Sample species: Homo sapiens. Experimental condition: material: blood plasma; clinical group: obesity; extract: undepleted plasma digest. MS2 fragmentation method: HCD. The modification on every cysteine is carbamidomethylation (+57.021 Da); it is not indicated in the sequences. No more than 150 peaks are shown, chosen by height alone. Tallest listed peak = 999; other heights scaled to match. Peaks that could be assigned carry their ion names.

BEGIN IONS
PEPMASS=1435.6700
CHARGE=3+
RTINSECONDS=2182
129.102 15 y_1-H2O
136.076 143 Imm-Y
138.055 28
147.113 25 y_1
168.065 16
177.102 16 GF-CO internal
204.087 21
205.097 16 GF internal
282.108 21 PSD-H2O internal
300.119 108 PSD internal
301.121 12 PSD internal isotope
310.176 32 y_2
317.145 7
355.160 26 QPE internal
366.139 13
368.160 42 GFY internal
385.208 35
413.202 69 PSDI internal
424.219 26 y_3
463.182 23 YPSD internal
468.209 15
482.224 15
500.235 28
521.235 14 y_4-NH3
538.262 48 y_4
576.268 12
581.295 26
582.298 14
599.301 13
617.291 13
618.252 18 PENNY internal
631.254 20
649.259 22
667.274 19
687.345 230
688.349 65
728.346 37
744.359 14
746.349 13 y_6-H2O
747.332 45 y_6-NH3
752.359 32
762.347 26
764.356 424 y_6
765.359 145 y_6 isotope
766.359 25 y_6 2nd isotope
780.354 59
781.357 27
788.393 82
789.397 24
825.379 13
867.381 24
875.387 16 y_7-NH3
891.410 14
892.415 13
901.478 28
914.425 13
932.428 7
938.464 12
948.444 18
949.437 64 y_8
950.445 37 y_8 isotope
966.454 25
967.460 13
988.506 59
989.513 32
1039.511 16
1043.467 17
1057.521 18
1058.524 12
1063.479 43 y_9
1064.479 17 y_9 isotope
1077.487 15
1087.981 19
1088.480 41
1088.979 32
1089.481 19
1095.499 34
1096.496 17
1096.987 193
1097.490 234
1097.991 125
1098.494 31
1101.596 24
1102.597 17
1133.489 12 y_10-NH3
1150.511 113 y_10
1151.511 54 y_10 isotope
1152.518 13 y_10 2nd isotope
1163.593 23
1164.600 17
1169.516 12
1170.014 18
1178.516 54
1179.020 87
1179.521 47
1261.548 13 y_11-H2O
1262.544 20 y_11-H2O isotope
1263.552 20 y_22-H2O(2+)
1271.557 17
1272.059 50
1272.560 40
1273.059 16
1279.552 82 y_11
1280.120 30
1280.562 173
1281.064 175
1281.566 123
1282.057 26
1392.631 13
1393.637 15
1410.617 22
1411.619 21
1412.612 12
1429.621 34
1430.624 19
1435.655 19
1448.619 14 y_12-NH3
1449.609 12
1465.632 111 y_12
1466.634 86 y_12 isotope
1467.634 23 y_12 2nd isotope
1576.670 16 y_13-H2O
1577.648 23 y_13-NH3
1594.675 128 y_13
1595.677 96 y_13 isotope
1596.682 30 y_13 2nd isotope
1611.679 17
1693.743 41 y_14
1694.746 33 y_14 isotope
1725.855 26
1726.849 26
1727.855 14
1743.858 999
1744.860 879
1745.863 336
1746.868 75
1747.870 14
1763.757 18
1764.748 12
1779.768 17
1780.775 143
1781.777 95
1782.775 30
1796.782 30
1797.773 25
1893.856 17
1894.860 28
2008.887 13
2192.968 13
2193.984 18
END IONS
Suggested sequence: EEMTKNQVSLTCLVKGFYPSDIAVEWESNGQPENNYK
P(correct): 90%
Modifications: only the fixed ones
Precursor error: -3.7 ppm
Explained intensity: 29%
Bond coverage: 12 of 36
Protein: Immunoglobulin heavy constant gamma 4 (IGHG4, P01861)
Residues: 236-272
Measured neutral mass: 4303.988 Da
Residues whose order the peaks leave open: E1-A23, G30-Q31, P32-E33